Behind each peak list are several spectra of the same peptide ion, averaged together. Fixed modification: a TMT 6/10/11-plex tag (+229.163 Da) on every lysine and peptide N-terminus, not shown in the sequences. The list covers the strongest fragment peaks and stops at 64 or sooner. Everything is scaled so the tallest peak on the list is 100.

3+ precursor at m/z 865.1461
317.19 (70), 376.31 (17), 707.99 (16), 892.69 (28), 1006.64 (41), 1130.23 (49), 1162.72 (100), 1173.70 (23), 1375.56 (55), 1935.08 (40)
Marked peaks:
1375.56	y11+
317.19	b1+
1130.23	y20-H2O++
707.99	b12-H2O++
Putative peptide: SPFTSGIGLETLGVETDKAGR
Estimated confidence: 60%
Alternative assignments: none

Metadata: Organism: Zea mays. Fragmentation by CID. Fragment tolerance: 0.5 m/z.